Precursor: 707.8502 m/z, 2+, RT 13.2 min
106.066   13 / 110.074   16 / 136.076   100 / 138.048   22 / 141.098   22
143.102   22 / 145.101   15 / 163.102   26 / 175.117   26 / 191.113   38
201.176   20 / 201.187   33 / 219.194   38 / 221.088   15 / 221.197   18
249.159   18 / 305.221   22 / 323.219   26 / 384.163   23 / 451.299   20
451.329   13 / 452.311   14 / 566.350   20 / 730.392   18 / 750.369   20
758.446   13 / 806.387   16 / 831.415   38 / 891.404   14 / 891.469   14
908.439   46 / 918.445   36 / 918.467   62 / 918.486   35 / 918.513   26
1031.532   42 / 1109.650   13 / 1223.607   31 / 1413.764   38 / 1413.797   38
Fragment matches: imm(Y) = 136.08 | y9 = 918.47 | y10 = 1031.53 | y8 = 831.42 | y1 = 175.12 | b3 = 384.16 | y7 = 730.39 | b2 = 221.09
Possible identities:
1. YGYLSTENAAAVR, probability 99%
PTMs: none; Chemical formula: C62H95N17O21; Monoisotopic mass: 1413.6888 Da; Precursor mass error: -2.1 ppm; Matched intensity: 30%; Organism: Arachis hypogaea; Observed mass: 1413.686 Da; Stretches of unproven order: Y1-G2, E7-V12

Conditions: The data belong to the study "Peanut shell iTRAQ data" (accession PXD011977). This one is from Arachis hypogaea. Sample details: run type: fraction series; material: shell; extract: high-pH reversed-phase peptide fraction; itraq channels: mixed treatment conditions. Protease used: trypsin. The experiment used TripleTOF 5600 as its mass spectrometer.